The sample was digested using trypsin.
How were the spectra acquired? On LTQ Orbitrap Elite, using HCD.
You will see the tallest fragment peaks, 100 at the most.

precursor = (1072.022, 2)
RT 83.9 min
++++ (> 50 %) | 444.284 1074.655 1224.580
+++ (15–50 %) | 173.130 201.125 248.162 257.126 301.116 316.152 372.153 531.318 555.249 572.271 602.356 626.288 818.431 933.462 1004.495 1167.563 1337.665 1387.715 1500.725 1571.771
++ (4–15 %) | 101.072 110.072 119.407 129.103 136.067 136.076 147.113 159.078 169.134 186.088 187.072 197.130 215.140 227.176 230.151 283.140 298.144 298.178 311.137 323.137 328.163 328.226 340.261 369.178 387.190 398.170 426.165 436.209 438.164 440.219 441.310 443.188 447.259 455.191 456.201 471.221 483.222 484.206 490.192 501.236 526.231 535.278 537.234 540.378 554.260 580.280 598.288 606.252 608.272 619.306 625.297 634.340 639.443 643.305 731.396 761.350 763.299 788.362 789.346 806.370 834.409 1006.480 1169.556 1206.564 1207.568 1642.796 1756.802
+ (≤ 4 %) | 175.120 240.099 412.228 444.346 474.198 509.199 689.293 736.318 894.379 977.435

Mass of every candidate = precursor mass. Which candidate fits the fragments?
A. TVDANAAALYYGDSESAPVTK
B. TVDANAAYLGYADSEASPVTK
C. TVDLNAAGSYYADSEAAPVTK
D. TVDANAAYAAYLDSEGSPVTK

Chosen: B (TVDANAAYLGYADSEASPVTK). The number of matched b and y ions is 16 for A, 22 for B, 5 for C and 17 for D.

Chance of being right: 99%
Matched peaks: 129.103 -> y1-H2O, 136.076 -> imm(Y), 147.113 -> y1, 159.078 -> AS internal, 169.134 -> PV-CO internal, 173.130 -> a2, 186.088 -> AN internal, 187.072 -> DA internal, 197.130 -> PV internal, 201.125 -> b2, 230.151 -> y2-H2O, 248.162 -> y2, 257.126 -> ANA internal, 298.144 -> b3-H2O, 298.178 -> PVT internal, 301.116 -> DAN internal, 316.152 -> b3, 328.163 -> ANAA internal, 369.178 -> b4-H2O, 372.153 -> DANA internal, 387.190 -> b4, 444.284 -> y4, 483.222 -> b5-H2O, 484.206 -> b5-NH3, 501.236 -> b5, 531.318 -> y5, 554.260 -> b6-H2O, 555.249 -> b6-NH3, 572.271 -> b6, 602.356 -> y6, 625.297 -> b7-H2O, 626.288 -> b7-NH3, 643.305 -> b7, 731.396 -> y7, 788.362 -> b8-H2O, 789.346 -> b8-NH3, 806.370 -> b8, 818.431 -> y8, 933.462 -> y9, 1004.495 -> y10, 1167.563 -> y11, 1206.564 -> y12-H2O, 1207.568 -> y12-NH3, 1224.580 -> y12, 1337.665 -> y13, 1500.725 -> y14, 1571.771 -> y15, 1642.796 -> y16